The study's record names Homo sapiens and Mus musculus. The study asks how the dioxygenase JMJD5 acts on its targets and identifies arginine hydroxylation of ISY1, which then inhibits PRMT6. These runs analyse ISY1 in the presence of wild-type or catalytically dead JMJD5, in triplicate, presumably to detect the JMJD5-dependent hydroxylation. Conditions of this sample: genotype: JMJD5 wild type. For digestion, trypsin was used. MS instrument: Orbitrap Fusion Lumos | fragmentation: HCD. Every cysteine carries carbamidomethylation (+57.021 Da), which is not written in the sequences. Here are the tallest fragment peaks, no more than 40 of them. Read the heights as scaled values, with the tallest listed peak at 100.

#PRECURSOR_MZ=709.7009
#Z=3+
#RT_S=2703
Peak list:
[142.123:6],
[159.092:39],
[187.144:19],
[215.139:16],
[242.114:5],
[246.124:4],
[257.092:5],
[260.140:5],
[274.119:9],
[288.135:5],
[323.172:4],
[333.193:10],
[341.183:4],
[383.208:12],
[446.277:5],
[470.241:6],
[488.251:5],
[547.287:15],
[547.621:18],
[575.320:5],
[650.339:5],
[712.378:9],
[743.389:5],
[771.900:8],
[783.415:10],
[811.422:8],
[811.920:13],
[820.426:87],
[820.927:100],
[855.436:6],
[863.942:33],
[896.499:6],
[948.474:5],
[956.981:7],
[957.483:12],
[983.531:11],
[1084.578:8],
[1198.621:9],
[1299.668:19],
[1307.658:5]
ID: LTWSPGSVTNTSLAHELWK
P(correct): 0.99
PTMs: none
Precursor error: +0.6 ppm
Share of listed intensity explained: 91%
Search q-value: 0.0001
Assigned peaks:
- 159.092: imm W
- 187.144: a2
- 215.139: b2
- 242.114: SPG internal
- 246.124: WS-CO internal
- 260.140: TW-CO internal
- 274.119: WS internal
- 288.135: TW internal
- 333.193: y2
- 341.183: PGSV internal
- 383.208: b3-H2O
- 446.277: y3
- 470.241: b4-H2O
- 488.251: b4
- 575.320: y4
- 650.339: y11^2+
- 712.378: y5
- 743.389: y13^2+
- 771.900: y14^2+
- 783.415: y6
- 811.422: y15-H2O^2+
- 811.920: y15-NH3^2+
- 820.426: y15^2+
- 820.927: y15^2+ isotope
- 855.436: y16-NH3^2+
- 863.942: y16^2+
- 896.499: y7
- 948.474: y17-NH3^2+
- 956.981: y17^2+
- 957.483: y17^2+ isotope
- 983.531: y8
- 1084.578: y9
- 1198.621: y10
- 1299.668: y11